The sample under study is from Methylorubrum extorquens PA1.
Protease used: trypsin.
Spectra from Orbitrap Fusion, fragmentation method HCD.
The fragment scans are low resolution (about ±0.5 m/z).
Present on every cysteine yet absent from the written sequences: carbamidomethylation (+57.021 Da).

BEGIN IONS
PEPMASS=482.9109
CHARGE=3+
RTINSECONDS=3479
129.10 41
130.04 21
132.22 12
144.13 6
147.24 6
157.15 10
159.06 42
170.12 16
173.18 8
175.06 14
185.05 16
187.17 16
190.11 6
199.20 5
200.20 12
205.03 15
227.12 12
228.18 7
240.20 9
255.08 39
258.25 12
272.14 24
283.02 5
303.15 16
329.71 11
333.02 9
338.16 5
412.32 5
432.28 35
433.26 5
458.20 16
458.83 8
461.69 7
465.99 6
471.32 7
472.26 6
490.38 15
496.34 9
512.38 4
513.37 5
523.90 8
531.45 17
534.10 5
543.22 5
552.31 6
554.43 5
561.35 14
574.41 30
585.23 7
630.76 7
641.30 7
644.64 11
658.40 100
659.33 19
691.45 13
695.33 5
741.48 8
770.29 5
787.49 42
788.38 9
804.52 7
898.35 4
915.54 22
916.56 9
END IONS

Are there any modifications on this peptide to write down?
Nope.

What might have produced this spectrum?
* WLTMKEPEWAR, probability 99%

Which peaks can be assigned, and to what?
m/z 157.15: y1-H2O+
m/z 159.06: immonium W
m/z 175.06: y1+
m/z 272.14: a2+
m/z 329.71: y5++
m/z 432.28: y3+
m/z 433.26: y3+ isotope
m/z 458.20: y7++
m/z 523.90: y8++
m/z 561.35: y4+
m/z 574.41: y9++
m/z 658.40: y5+
m/z 659.33: y5+ isotope
m/z 787.49: y6+
m/z 788.38: y6+ isotope
m/z 915.54: y7+
m/z 916.56: y7+ isotope

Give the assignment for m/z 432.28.
m/z 432.28 represents y3+, namely the last 3 residues (WAR), charge 1+.

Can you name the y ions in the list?
y1, y3, y4, y5, y6, y7, y8 and y9.

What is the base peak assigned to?
The peak at m/z 658.40 is y5+: the last 5 residues (PEWAR), charge 1+.